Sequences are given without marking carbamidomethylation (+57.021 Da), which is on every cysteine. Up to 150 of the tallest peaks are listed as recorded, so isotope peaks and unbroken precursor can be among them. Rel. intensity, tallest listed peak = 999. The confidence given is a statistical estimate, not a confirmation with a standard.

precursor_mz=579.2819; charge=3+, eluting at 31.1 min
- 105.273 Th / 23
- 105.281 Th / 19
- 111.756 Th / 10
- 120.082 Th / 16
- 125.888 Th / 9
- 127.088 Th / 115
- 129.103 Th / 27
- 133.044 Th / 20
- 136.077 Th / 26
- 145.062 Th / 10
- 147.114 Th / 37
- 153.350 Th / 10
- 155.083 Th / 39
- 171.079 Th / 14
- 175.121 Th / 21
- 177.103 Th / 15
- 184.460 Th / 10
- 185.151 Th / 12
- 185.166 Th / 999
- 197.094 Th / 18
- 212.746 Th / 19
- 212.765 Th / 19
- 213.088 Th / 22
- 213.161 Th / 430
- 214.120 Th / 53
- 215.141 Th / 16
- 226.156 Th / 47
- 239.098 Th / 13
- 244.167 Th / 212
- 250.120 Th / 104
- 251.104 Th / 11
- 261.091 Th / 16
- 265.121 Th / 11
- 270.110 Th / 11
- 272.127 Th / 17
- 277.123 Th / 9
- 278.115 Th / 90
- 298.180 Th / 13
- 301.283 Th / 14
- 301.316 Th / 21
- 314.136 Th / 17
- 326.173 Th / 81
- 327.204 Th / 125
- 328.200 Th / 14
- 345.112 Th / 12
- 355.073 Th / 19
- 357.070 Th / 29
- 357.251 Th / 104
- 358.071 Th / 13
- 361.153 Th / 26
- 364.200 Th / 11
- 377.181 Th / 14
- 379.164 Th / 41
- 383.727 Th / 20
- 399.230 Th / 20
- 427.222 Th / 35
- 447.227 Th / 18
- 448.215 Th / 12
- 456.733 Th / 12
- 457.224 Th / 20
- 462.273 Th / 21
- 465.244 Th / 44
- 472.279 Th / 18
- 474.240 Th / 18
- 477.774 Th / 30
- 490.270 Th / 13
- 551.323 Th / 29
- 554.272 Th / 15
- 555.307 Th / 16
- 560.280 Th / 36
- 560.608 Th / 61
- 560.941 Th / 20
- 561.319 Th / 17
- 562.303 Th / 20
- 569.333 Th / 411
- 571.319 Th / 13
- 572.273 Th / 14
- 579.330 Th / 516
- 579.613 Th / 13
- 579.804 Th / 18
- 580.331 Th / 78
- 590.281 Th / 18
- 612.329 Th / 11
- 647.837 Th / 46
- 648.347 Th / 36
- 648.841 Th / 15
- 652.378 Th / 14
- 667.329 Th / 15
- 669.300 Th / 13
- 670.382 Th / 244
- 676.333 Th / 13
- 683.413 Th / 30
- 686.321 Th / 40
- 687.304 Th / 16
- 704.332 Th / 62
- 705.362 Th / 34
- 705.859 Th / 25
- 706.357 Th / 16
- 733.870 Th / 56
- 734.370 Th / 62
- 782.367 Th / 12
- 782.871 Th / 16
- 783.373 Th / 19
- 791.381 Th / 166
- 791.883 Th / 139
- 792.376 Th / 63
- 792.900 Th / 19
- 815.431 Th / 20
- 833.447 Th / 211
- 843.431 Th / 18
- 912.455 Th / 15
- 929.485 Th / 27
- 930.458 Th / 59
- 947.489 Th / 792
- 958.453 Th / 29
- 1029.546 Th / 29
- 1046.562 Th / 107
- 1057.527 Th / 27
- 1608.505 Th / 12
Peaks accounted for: 175.121: y1 +R; 364.200: y7++; 457.224: y9++ +GE; 612.329: y12++ +GRP; 647.837: y13++ +A; 705.362: y14++ +D; 733.870: y15++ +G; 791.381: y16++ +N(deam); 560.280: y17+++ +P; 155.083: b2 +GP; 270.110: b3 +N(deam); 704.332: b15++; 448.215: y9-H2O++; 782.367: y16-H2O++; 782.871: y16-NH3++; 127.088: a2; 560.608: y17+++ isotope; 560.941: y17+++ 2nd isotope; 648.347: y13++ isotope; 648.841: y13++ 2nd isotope; 705.859: y14++ isotope; 706.357: y14++ 2nd isotope; 734.370: y15++ isotope; 783.373: y16-NH3++ isotope; 791.883: y16++ isotope; 792.376: y16++ 2nd isotope
Possible identities:
1. GPN(deam)GDAGRPGEPGLMGPR (prob. 0.85)
2. none of these (prob. 0.15)
Mods: deamidation on N3
Chemical formula: C71H114N24O25S
Calculated monoisotopic mass: 1734.8108 Da
Source protein: Collagen alpha-2(I) chain (COL1A2, P08123)
Order not shown by the fragments: G7-P9, G10-E11, P12-M15, G16-P17

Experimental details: Sample organism: Homo sapiens. Sample conditions: material: explant culture medium; clinical group: normal (Collins grade 0-1); treatment: no treatment; time: pooled medium days 3-21; medium: low-glucose phenol red-free DMEM. The proteins had been digested by trypsin. Setup: Q Exactive HF-X, HCD.